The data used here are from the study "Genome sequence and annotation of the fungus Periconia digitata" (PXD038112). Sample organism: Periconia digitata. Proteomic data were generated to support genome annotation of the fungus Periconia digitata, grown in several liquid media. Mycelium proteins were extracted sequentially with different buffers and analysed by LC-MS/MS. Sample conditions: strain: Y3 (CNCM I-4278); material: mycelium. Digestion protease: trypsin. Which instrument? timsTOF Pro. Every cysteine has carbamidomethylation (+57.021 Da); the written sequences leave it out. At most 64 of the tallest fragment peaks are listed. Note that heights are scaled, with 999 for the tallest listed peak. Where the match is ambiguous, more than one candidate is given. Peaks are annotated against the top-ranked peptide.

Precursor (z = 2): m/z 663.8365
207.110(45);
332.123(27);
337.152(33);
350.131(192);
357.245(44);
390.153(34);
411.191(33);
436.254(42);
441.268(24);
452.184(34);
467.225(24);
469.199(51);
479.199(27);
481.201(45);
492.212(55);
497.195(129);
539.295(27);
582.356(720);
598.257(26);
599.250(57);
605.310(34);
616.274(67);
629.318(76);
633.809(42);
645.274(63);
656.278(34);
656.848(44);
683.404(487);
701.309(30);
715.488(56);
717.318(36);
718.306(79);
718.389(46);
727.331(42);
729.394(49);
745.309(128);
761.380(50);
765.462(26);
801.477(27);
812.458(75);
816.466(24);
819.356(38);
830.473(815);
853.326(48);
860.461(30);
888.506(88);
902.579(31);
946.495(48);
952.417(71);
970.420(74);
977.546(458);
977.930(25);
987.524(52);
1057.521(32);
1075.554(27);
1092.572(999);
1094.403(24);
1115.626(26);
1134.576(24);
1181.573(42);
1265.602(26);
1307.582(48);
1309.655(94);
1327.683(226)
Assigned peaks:
a2 207.110
b3-H2O 332.123
b3 350.131
y3 357.245
PQPI internal 436.254
b4-H2O 479.199
b4 497.195
y5 582.356
y6 683.404
a6 717.318
b6 745.309
y7-H2O 812.458
y7 830.473
b8-H2O 952.417
b8 970.420
y8 977.546
y9-NH3 1075.554
y9 1092.572
Likeliest peptide: AYDFFTPQPIK 99%
Chemical formula: C65H91N13O17; Intensity explained: 67%; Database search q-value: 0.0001; Protein match: O-methyltransferase (PDIGIT_LOCUS7269, A0A9W4UE31); Location: 293-303; Protein's organism: Periconia digitata; Neutral mass: 1325.658 Da; Residues the ladder does not order: A1-Y2, P7-Q8, P9-K11